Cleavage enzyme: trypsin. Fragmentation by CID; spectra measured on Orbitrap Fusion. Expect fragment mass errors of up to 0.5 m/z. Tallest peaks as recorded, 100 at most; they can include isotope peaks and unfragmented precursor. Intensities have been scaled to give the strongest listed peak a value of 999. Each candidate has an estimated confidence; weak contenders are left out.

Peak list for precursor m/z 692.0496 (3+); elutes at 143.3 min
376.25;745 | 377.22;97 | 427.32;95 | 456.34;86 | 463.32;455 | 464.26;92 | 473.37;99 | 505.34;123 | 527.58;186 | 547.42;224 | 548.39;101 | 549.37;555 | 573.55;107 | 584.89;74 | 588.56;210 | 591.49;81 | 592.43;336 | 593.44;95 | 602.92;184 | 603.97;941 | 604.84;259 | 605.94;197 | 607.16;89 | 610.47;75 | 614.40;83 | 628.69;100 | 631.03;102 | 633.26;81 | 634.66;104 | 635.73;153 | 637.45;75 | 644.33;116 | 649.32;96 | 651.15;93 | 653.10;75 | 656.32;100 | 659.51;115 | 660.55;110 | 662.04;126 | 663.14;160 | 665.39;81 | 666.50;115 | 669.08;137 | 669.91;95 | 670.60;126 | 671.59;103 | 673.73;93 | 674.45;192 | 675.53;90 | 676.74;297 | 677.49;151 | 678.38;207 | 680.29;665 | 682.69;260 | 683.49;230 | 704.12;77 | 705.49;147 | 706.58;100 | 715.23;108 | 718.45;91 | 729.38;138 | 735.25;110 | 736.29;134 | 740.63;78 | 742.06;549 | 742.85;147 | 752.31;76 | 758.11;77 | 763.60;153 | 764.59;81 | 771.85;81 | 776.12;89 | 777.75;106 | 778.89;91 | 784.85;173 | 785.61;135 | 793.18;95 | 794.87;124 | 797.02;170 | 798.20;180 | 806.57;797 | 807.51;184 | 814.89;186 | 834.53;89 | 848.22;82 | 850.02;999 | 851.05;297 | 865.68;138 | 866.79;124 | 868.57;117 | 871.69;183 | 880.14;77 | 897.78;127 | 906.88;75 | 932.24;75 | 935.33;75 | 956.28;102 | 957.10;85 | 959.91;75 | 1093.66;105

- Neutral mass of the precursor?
  Mass (neutral) 2073.127 Da, computed as (m/z − 1.00728) × 3.

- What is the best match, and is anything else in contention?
  1. [TMT6plex]-FSLDAAAGMLYLESK[TMT6plex] - 0.99

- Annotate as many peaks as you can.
  b_10^2 603.97; y_1 376.25; a_3 549.37; b_12^2 742.06; y_2 463.32; y_3 592.43; b_9^2 547.42; y_4 705.49; y_5 868.57; b_9 1093.66; y_3 M+1 593.44; b_6 834.53; y_12-H2O^2 740.63

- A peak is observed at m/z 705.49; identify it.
  At m/z 705.49 the ion is y_4, which denotes the last 4 residues (LESK), charge 1+.

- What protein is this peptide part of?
  Tyrosine-protein kinase Fer (FER, P16591), residues 664 to 678.

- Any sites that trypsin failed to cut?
  No site was missed.